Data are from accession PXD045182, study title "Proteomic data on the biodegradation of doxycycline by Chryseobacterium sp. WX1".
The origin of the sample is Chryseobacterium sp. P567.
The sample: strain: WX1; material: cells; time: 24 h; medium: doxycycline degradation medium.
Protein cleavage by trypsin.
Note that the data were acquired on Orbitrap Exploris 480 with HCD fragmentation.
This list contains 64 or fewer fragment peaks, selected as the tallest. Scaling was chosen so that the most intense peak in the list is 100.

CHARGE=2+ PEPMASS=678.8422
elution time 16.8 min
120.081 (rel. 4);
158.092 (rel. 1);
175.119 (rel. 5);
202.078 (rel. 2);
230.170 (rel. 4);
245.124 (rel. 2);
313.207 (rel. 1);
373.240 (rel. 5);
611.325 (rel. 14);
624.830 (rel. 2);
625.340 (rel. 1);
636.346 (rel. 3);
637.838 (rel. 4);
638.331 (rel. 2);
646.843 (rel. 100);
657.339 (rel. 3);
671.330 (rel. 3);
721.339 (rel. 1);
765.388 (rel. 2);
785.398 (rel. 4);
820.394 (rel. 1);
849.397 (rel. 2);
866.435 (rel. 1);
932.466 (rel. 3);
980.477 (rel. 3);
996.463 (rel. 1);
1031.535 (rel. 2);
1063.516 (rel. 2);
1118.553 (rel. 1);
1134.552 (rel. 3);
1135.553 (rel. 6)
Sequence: [TMT6plex]-M[Oxidation]NTEQFVSR [0.90]
Molecular formula: C54[13C]4H94N15[15N]O19S
Monoisotopic mass: 1355.6706 Da
Mass error: -0.6 ppm
Intensity explained: 75%
Bond coverage: 7 of 8
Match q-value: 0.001
Observed mass: 1355.670 Da
Fragment matches:
175.119,y1
636.346,y5
765.388,y6
866.435,y7
980.477,y8
721.339,b4
849.397,b5
996.463,b6
158.092,y1-NH3
245.124,y2-NH3
657.339,b4-CH4SO
785.398,b5-CH4SO
932.466,b6-CH4SO
1031.535,b7-CH4SO
646.843,parent-CH4SO++
120.081,imm. F
230.170,intact tag